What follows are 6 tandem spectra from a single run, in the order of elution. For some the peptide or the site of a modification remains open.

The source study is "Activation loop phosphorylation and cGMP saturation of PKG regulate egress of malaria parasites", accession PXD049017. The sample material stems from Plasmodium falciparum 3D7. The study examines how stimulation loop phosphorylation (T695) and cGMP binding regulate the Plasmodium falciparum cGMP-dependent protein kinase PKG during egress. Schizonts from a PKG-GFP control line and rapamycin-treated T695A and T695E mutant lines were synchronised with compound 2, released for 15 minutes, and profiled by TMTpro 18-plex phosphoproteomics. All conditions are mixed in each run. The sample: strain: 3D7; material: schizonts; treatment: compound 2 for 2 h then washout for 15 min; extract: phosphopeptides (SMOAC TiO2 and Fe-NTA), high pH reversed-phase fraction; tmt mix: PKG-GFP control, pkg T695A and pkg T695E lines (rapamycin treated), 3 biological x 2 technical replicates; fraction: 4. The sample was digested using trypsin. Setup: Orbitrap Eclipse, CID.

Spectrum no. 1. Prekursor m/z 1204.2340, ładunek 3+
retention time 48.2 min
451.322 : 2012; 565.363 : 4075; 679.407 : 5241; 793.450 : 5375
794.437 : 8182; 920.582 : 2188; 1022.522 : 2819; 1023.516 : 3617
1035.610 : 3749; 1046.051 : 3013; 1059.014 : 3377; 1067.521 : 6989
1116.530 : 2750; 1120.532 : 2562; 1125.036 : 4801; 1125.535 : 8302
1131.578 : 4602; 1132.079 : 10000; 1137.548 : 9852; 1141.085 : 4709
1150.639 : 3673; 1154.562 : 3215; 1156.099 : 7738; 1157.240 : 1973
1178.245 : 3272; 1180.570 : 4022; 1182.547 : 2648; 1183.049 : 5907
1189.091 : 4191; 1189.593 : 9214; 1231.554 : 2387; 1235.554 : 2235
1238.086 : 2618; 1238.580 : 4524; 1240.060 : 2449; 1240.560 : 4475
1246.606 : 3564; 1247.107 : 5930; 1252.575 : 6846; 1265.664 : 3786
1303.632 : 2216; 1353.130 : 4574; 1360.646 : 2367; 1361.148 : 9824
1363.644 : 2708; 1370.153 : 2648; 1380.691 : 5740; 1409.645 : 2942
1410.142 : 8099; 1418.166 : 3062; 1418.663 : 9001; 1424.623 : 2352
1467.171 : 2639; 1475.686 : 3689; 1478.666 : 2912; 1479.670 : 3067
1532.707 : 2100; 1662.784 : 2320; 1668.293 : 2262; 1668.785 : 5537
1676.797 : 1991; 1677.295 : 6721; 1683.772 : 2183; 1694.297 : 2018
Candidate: [TMTpro]-NK[TMTpro]S[Phospho]DDDDNYK[TMTpro]GDDNNDNNNK[TMTpro] (prob. 99%)
Formula: C120[13C]28H233N34[15N]8O59P
Explained intensity: 38%
Bonds covered: 9 of 19
From protein: Pre-mRNA-processing-splicing factor 8, putative (PF3D7_0405400, Q8I1X5)
Position in protein: 886-905
Annotation:
451.322 : 2012 [y1]; 565.363 : 4075 [y2]; 679.407 : 5241 [y3]; 793.450 : 5375 [y4]
794.437 : 8182 [unassigned]; 920.582 : 2188 [b3-H3PO4]; 1022.522 : 2819 [y6]; 1023.516 : 3617 [y6 isotope]
1035.610 : 3749 [b4-H3PO4]; 1046.051 : 3013 [unassigned]; 1059.014 : 3377 [unassigned]; 1067.521 : 6989 [unassigned]
1116.530 : 2750 [unassigned]; 1120.532 : 2562 [unassigned]; 1125.036 : 4801 [unassigned]; 1125.535 : 8302 [unassigned]
1131.578 : 4602 [b12-H3PO4(2+)]; 1132.079 : 10000 [b12-H3PO4(2+) isotope]; 1137.548 : 9852 [unassigned]; 1141.085 : 4709 [unassigned]
1150.639 : 3673 [b5-H3PO4]; 1154.562 : 3215 [unassigned]; 1156.099 : 7738 [unassigned]; 1157.240 : 1973 [unassigned]
1178.245 : 3272 [unassigned]; 1180.570 : 4022 [b12(2+)]; 1182.547 : 2648 [unassigned]; 1183.049 : 5907 [unassigned]
1189.091 : 4191 [b13-H3PO4(2+)]; 1189.593 : 9214 [b13-H3PO4(2+) isotope]; 1231.554 : 2387 [unassigned]; 1235.554 : 2235 [unassigned]
1238.086 : 2618 [b13(2+)]; 1238.580 : 4524 [b13(2+) isotope]; 1240.060 : 2449 [unassigned]; 1240.560 : 4475 [unassigned]
1246.606 : 3564 [unassigned]; 1247.107 : 5930 [unassigned]; 1252.575 : 6846 [unassigned]; 1265.664 : 3786 [b6-H3PO4]
1303.632 : 2216 [unassigned]; 1353.130 : 4574 [unassigned]; 1360.646 : 2367 [b16-H3PO4(2+)]; 1361.148 : 9824 [unassigned]
1363.644 : 2708 [b6]; 1370.153 : 2648 [unassigned]; 1380.691 : 5740 [b7-H3PO4]; 1409.645 : 2942 [b16(2+)]
1410.142 : 8099 [b16(2+) isotope]; 1418.166 : 3062 [unassigned]; 1418.663 : 9001 [unassigned]; 1424.623 : 2352 [unassigned]
1467.171 : 2639 [unassigned]; 1475.686 : 3689 [unassigned]; 1478.666 : 2912 [b7]; 1479.670 : 3067 [b7 isotope]
1532.707 : 2100 [unassigned]; 1662.784 : 2320 [unassigned]; 1668.293 : 2262 [unassigned]; 1668.785 : 5537 [unassigned]
1676.797 : 1991 [unassigned]; 1677.295 : 6721 [unassigned]; 1683.772 : 2183 [unassigned]; 1694.297 : 2018 [unassigned]

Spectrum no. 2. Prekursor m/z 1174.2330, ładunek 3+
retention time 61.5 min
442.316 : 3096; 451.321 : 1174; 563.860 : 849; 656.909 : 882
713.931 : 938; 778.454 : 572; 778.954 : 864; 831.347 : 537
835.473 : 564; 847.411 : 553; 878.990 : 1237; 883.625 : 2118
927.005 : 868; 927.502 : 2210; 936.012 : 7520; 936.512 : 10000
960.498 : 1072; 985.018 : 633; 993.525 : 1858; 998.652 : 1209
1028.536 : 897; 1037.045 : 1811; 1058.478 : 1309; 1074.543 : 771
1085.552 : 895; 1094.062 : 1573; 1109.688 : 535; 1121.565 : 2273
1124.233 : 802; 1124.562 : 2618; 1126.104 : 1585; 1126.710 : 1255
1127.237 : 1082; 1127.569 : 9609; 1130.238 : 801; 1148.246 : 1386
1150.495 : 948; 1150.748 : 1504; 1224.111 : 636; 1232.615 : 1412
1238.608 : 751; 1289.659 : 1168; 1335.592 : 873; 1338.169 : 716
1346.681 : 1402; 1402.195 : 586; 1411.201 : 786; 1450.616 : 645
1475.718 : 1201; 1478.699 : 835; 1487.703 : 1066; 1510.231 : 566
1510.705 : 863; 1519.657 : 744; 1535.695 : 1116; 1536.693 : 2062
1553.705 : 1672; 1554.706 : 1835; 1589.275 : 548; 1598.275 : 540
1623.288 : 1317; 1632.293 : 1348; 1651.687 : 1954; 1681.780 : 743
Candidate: [TMTpro]-TS[Phospho]EENINYNSNNSNENSVQDK[TMTpro]K[TMTpro] (prob. 65%) / [TMTpro]-T[Phospho]SEENINYNSNNSNENSVQDK[TMTpro]K[TMTpro] (prob. 25%)
Same sequence; the site is what is uncertain.
From protein: RNA-binding protein musashi, putative (PF3D7_0916700, Q8I2Y5)
Position in protein: 2-23
Annotation for the first candidate:
442.316 : 3096 [y2(2+)]; 451.321 : 1174 [y1]; 563.860 : 849 [y4(2+)]; 656.909 : 882 [y6(2+)]
713.931 : 938 [y7(2+)]; 778.454 : 572 [y8(2+)]; 778.954 : 864 [y8(2+) isotope]; 831.347 : 537 [b4]
835.473 : 564 [y9(2+)]; 847.411 : 553 [b5-H3PO4]; 878.990 : 1237 [y10(2+)]; 883.625 : 2118 [y2]
927.005 : 868 [y11-H2O(2+)]; 927.502 : 2210 [y11-NH3(2+)]; 936.012 : 7520 [y11(2+)]; 936.512 : 10000 [y11(2+) isotope]
960.498 : 1072 [b6-H3PO4]; 985.018 : 633 [unassigned]; 993.525 : 1858 [unassigned]; 998.652 : 1209 [y3]
1028.536 : 897 [unassigned]; 1037.045 : 1811 [unassigned]; 1058.478 : 1309 [b6]; 1074.543 : 771 [b7-H3PO4]
1085.552 : 895 [unassigned]; 1094.062 : 1573 [unassigned]; 1109.688 : 535 [y4-NH3]; 1121.565 : 2273 [unassigned]
1124.233 : 802 [unassigned]; 1124.562 : 2618 [unassigned]; 1126.104 : 1585 [unassigned]; 1126.710 : 1255 [y4]
1127.237 : 1082 [unassigned]; 1127.569 : 9609 [unassigned]; 1130.238 : 801 [unassigned]; 1148.246 : 1386 [unassigned]
1150.495 : 948 [unassigned]; 1150.748 : 1504 [unassigned]; 1224.111 : 636 [unassigned]; 1232.615 : 1412 [unassigned]
1238.608 : 751 [unassigned]; 1289.659 : 1168 [unassigned]; 1335.592 : 873 [b8]; 1338.169 : 716 [unassigned]
1346.681 : 1402 [unassigned]; 1402.195 : 586 [unassigned]; 1411.201 : 786 [unassigned]; 1450.616 : 645 [unassigned]
1475.718 : 1201 [unassigned]; 1478.699 : 835 [unassigned]; 1487.703 : 1066 [unassigned]; 1510.231 : 566 [unassigned]
1510.705 : 863 [unassigned]; 1519.657 : 744 [unassigned]; 1535.695 : 1116 [b21(2+)]; 1536.693 : 2062 [unassigned]
1553.705 : 1672 [unassigned]; 1554.706 : 1835 [unassigned]; 1589.275 : 548 [unassigned]; 1598.275 : 540 [unassigned]
1623.288 : 1317 [unassigned]; 1632.293 : 1348 [unassigned]; 1651.687 : 1954 [unassigned]; 1681.780 : 743 [unassigned]

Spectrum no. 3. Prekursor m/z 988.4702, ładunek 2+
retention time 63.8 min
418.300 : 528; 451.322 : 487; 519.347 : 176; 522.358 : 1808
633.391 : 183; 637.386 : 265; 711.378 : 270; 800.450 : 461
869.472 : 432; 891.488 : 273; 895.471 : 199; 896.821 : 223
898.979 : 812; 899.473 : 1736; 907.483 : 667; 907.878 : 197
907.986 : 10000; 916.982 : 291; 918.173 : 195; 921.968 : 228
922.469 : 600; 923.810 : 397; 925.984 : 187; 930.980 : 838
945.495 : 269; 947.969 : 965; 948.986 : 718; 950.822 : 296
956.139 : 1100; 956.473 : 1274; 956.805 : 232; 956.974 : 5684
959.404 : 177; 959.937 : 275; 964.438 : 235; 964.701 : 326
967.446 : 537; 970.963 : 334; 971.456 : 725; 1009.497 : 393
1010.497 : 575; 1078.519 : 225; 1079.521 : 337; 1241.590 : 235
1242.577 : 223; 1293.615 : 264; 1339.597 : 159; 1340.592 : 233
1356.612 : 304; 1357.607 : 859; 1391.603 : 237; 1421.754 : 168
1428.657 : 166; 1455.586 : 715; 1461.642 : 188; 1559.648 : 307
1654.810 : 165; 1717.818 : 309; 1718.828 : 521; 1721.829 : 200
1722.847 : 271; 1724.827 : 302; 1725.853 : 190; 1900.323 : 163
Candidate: [TMTpro]-LTNM[Oxidation]NDS[Phospho]YDAK[TMTpro] (prob. 90%)
Formula: C68[13C]14H133N16[15N]4O31PS
Explained intensity: 18%
Bonds covered: 8 of 10
From protein: Ring-exported protein 2 (PF3D7_0936000, Q8I2G0)
Position in protein: 71-81
Annotation:
418.300 : 528 [b1]; 451.322 : 487 [y1]; 519.347 : 176 [b2]; 522.358 : 1808 [y2]
633.391 : 183 [b3]; 637.386 : 265 [y3]; 711.378 : 270 [unassigned]; 800.450 : 461 [y4]
869.472 : 432 [y5-H3PO4]; 891.488 : 273 [unassigned]; 895.471 : 199 [unassigned]; 896.821 : 223 [unassigned]
898.979 : 812 [unassigned]; 899.473 : 1736 [unassigned]; 907.483 : 667 [unassigned]; 907.878 : 197 [unassigned]
907.986 : 10000 [unassigned]; 916.982 : 291 [unassigned]; 918.173 : 195 [unassigned]; 921.968 : 228 [unassigned]
922.469 : 600 [unassigned]; 923.810 : 397 [unassigned]; 925.984 : 187 [unassigned]; 930.980 : 838 [unassigned]
945.495 : 269 [b6-CH4SO]; 947.969 : 965 [unassigned]; 948.986 : 718 [unassigned]; 950.822 : 296 [unassigned]
956.139 : 1100 [unassigned]; 956.473 : 1274 [prec-CH4SO(2+)]; 956.805 : 232 [unassigned]; 956.974 : 5684 [unassigned]
959.404 : 177 [unassigned]; 959.937 : 275 [unassigned]; 964.438 : 235 [unassigned]; 964.701 : 326 [unassigned]
967.446 : 537 [y5]; 970.963 : 334 [unassigned]; 971.456 : 725 [unassigned]; 1009.497 : 393 [b6]
1010.497 : 575 [unassigned]; 1078.519 : 225 [b7-H3PO4]; 1079.521 : 337 [unassigned]; 1241.590 : 235 [b8-H3PO4]
1242.577 : 223 [unassigned]; 1293.615 : 264 [unassigned]; 1339.597 : 159 [unassigned]; 1340.592 : 233 [unassigned]
1356.612 : 304 [b9-H3PO4]; 1357.607 : 859 [unassigned]; 1391.603 : 237 [unassigned]; 1421.754 : 168 [unassigned]
1428.657 : 166 [unassigned]; 1455.586 : 715 [unassigned]; 1461.642 : 188 [unassigned]; 1559.648 : 307 [unassigned]
1654.810 : 165 [unassigned]; 1717.818 : 309 [unassigned]; 1718.828 : 521 [unassigned]; 1721.829 : 200 [unassigned]
1722.847 : 271 [unassigned]; 1724.827 : 302 [unassigned]; 1725.853 : 190 [unassigned]; 1900.323 : 163 [unassigned]

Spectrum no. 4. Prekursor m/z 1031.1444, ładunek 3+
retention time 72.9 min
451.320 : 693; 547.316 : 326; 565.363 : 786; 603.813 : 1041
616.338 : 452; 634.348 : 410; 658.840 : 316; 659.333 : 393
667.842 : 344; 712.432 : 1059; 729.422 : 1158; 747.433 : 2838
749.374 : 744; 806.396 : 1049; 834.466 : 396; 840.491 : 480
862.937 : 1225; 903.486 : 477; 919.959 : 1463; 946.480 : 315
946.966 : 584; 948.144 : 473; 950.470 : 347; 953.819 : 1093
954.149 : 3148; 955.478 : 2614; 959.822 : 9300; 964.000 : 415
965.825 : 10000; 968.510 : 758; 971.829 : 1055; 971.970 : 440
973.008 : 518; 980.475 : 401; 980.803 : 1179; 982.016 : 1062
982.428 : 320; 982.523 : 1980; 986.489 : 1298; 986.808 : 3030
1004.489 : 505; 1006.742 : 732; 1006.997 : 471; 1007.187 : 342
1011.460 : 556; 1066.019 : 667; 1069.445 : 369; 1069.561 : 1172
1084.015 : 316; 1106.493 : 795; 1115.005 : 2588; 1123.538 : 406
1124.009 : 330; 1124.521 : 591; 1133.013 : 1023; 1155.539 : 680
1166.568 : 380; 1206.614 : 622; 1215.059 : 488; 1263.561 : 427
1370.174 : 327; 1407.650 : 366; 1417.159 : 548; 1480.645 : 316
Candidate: [TMTpro]-NQSISS[Phospho]T[Phospho]ANLNYQHDNQFNK[TMTpro] (prob. 90%) / [TMTpro]-NQSIS[Phospho]ST[Phospho]ANLNYQHDNQFNK[TMTpro] (prob. 5%)
Same sequence; the site is what is uncertain.
Formula: C113[13C]14H199N33[15N]4O48P2
Explained intensity: 32%
Bonds covered: 17 of 19
From protein: Protein transport protein SEC31 (PF3D7_0214100, O96221)
Position in protein: 1241-1260
Annotation for the first candidate:
451.320 : 693 [y1]; 547.316 : 326 [b2]; 565.363 : 786 [y2]; 603.813 : 1041 [y7(2+)]
616.338 : 452 [b3-H2O]; 634.348 : 410 [b3]; 658.840 : 316 [y8-H2O(2+)]; 659.333 : 393 [y8-NH3(2+)]
667.842 : 344 [y8(2+)]; 712.432 : 1059 [y3]; 729.422 : 1158 [b4-H2O]; 747.433 : 2838 [b4]
749.374 : 744 [y9(2+)]; 806.396 : 1049 [y10(2+)]; 834.466 : 396 [b5]; 840.491 : 480 [y4]
862.937 : 1225 [y11(2+)]; 903.486 : 477 [b6-H3PO4]; 919.959 : 1463 [y12(2+)]; 946.480 : 315 [y13-H2O(2+)]
946.966 : 584 [y13-NH3(2+)]; 948.144 : 473 [unassigned]; 950.470 : 347 [unassigned]; 953.819 : 1093 [unassigned]
954.149 : 3148 [unassigned]; 955.478 : 2614 [y13(2+)]; 959.822 : 9300 [unassigned]; 964.000 : 415 [unassigned]
965.825 : 10000 [unassigned]; 968.510 : 758 [unassigned]; 971.829 : 1055 [unassigned]; 971.970 : 440 [unassigned]
973.008 : 518 [unassigned]; 980.475 : 401 [unassigned]; 980.803 : 1179 [unassigned]; 982.016 : 1062 [unassigned]
982.428 : 320 [unassigned]; 982.523 : 1980 [unassigned]; 986.489 : 1298 [unassigned]; 986.808 : 3030 [unassigned]
1004.489 : 505 [unassigned]; 1006.742 : 732 [unassigned]; 1006.997 : 471 [unassigned]; 1007.187 : 342 [unassigned]
1011.460 : 556 [unassigned]; 1066.019 : 667 [unassigned]; 1069.445 : 369 [b15(2+)]; 1069.561 : 1172 [y6]
1084.015 : 316 [unassigned]; 1106.493 : 795 [unassigned]; 1115.005 : 2588 [unassigned]; 1123.538 : 406 [unassigned]
1124.009 : 330 [y16-H3PO4(2+)]; 1124.521 : 591 [unassigned]; 1133.013 : 1023 [unassigned]; 1155.539 : 680 [b8-H3PO4]
1166.568 : 380 [unassigned]; 1206.614 : 622 [y7]; 1215.059 : 488 [unassigned]; 1263.561 : 427 [unassigned]
1370.174 : 327 [unassigned]; 1407.650 : 366 [unassigned]; 1417.159 : 548 [unassigned]; 1480.645 : 316 [b10]

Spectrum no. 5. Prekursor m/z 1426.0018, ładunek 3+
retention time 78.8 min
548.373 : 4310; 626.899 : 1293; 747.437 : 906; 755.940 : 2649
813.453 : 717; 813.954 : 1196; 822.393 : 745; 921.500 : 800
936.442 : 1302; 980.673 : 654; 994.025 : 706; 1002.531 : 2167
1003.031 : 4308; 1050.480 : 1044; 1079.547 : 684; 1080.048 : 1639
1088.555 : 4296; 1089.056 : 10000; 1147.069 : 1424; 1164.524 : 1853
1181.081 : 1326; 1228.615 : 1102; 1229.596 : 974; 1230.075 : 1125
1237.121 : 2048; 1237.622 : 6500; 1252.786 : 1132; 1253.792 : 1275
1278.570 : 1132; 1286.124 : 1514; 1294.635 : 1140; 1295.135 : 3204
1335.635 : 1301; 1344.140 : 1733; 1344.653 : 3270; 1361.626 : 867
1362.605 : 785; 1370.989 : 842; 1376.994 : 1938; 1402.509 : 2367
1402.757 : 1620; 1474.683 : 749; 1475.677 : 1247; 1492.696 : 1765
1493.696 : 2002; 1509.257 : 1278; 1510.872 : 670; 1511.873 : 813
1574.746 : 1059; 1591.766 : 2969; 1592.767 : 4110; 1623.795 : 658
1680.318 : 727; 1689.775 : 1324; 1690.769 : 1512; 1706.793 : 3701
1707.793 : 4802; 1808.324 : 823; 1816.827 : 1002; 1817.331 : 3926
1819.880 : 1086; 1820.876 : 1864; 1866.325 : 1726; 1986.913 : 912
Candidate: [TMTpro]-NSSNNNNNNTIVDIS[Phospho]DGDYTNDEEGTNK[TMTpro]PK[TMTpro] (prob. 85%)
Formula: C154[13C]21H279N44[15N]6O71P
Explained intensity: 39%
Bonds covered: 7 of 29
From protein: Putative amino acid transporter AAT1 (AAT1, C6KTD0)
Position in protein: 126-155
Annotation:
548.373 : 4310 [y2]; 626.899 : 1293 [y6(2+)]; 747.437 : 906 [unassigned]; 755.940 : 2649 [y8(2+)]
813.453 : 717 [y9(2+)]; 813.954 : 1196 [y9(2+) isotope]; 822.393 : 745 [unassigned]; 921.500 : 800 [unassigned]
936.442 : 1302 [unassigned]; 980.673 : 654 [y3]; 994.025 : 706 [y12-NH3(2+)]; 1002.531 : 2167 [y12(2+)]
1003.031 : 4308 [y12(2+) isotope]; 1050.480 : 1044 [unassigned]; 1079.547 : 684 [y14-H2O(2+)]; 1080.048 : 1639 [y14-NH3(2+)]
1088.555 : 4296 [y14(2+)]; 1089.056 : 10000 [y14(2+) isotope]; 1147.069 : 1424 [unassigned]; 1164.524 : 1853 [unassigned]
1181.081 : 1326 [unassigned]; 1228.615 : 1102 [unassigned]; 1229.596 : 974 [unassigned]; 1230.075 : 1125 [unassigned]
1237.121 : 2048 [y17-H3PO4(2+)]; 1237.622 : 6500 [unassigned]; 1252.786 : 1132 [y6]; 1253.792 : 1275 [y6 isotope]
1278.570 : 1132 [unassigned]; 1286.124 : 1514 [unassigned]; 1294.635 : 1140 [y18-H3PO4(2+)]; 1295.135 : 3204 [y18-H3PO4(2+) isotope]
1335.635 : 1301 [unassigned]; 1344.140 : 1733 [unassigned]; 1344.653 : 3270 [unassigned]; 1361.626 : 867 [unassigned]
1362.605 : 785 [unassigned]; 1370.989 : 842 [unassigned]; 1376.994 : 1938 [unassigned]; 1402.509 : 2367 [unassigned]
1402.757 : 1620 [unassigned]; 1474.683 : 749 [b11-NH3]; 1475.677 : 1247 [b11-NH3 isotope]; 1492.696 : 1765 [unassigned]
1493.696 : 2002 [unassigned]; 1509.257 : 1278 [unassigned]; 1510.872 : 670 [y8]; 1511.873 : 813 [y8 isotope]
1574.746 : 1059 [unassigned]; 1591.766 : 2969 [unassigned]; 1592.767 : 4110 [unassigned]; 1623.795 : 658 [unassigned]
1680.318 : 727 [unassigned]; 1689.775 : 1324 [unassigned]; 1690.769 : 1512 [unassigned]; 1706.793 : 3701 [unassigned]
1707.793 : 4802 [unassigned]; 1808.324 : 823 [unassigned]; 1816.827 : 1002 [unassigned]; 1817.331 : 3926 [unassigned]
1819.880 : 1086 [unassigned]; 1820.876 : 1864 [unassigned]; 1866.325 : 1726 [unassigned]; 1986.913 : 912 [unassigned]

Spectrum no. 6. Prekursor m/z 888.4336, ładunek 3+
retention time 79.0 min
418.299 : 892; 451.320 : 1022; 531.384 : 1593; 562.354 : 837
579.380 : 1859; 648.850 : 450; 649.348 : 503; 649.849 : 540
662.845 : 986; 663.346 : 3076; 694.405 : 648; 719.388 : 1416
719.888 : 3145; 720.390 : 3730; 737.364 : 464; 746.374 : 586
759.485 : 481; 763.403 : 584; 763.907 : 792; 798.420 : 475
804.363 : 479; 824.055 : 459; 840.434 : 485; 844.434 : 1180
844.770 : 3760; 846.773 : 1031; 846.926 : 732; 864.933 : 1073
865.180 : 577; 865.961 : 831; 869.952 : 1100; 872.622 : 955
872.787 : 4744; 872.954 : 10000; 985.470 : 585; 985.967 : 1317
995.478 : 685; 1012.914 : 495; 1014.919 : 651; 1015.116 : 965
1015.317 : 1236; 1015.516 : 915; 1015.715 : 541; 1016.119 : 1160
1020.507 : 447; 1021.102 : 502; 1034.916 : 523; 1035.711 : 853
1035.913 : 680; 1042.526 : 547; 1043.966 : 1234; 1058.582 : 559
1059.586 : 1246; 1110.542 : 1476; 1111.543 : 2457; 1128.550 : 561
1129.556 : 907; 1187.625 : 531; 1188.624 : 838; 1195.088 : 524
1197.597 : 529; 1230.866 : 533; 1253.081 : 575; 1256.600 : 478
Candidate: [TMTpro]-IIPNNSDEHLSS[Phospho]DYDQK[TMTpro] (prob. 60%) / [TMTpro]-IIPNNSDEHLS[Phospho]SDYDQK[TMTpro] (prob. 30%)
Same sequence; the site is what is uncertain.
From protein: Basal complex protein BCP1 (PF3D7_1436200, Q8ILA2)
Position in protein: 788-804
Annotation for the first candidate:
418.299 : 892 [b1]; 451.320 : 1022 [y1]; 531.384 : 1593 [b2]; 562.354 : 837 [y2-NH3]
579.380 : 1859 [y2]; 648.850 : 450 [unassigned]; 649.348 : 503 [unassigned]; 649.849 : 540 [unassigned]
662.845 : 986 [b9(2+)]; 663.346 : 3076 [unassigned]; 694.405 : 648 [y3]; 719.388 : 1416 [b10(2+)]
719.888 : 3145 [unassigned]; 720.390 : 3730 [unassigned]; 737.364 : 464 [unassigned]; 746.374 : 586 [unassigned]
759.485 : 481 [unassigned]; 763.403 : 584 [unassigned]; 763.907 : 792 [unassigned]; 798.420 : 475 [unassigned]
804.363 : 479 [unassigned]; 824.055 : 459 [unassigned]; 840.434 : 485 [unassigned]; 844.434 : 1180 [unassigned]
844.770 : 3760 [unassigned]; 846.773 : 1031 [unassigned]; 846.926 : 732 [unassigned]; 864.933 : 1073 [unassigned]
865.180 : 577 [unassigned]; 865.961 : 831 [unassigned]; 869.952 : 1100 [unassigned]; 872.622 : 955 [unassigned]
872.787 : 4744 [unassigned]; 872.954 : 10000 [unassigned]; 985.470 : 585 [unassigned]; 985.967 : 1317 [unassigned]
995.478 : 685 [unassigned]; 1012.914 : 495 [unassigned]; 1014.919 : 651 [unassigned]; 1015.116 : 965 [unassigned]
1015.317 : 1236 [unassigned]; 1015.516 : 915 [unassigned]; 1015.715 : 541 [unassigned]; 1016.119 : 1160 [unassigned]
1020.507 : 447 [unassigned]; 1021.102 : 502 [unassigned]; 1034.916 : 523 [unassigned]; 1035.711 : 853 [unassigned]
1035.913 : 680 [unassigned]; 1042.526 : 547 [unassigned]; 1043.966 : 1234 [unassigned]; 1058.582 : 559 [b7]
1059.586 : 1246 [unassigned]; 1110.542 : 1476 [unassigned]; 1111.543 : 2457 [unassigned]; 1128.550 : 561 [y7-H3PO4]
1129.556 : 907 [unassigned]; 1187.625 : 531 [b8]; 1188.624 : 838 [unassigned]; 1195.088 : 524 [unassigned]
1197.597 : 529 [unassigned]; 1230.866 : 533 [unassigned]; 1253.081 : 575 [unassigned]; 1256.600 : 478 [unassigned]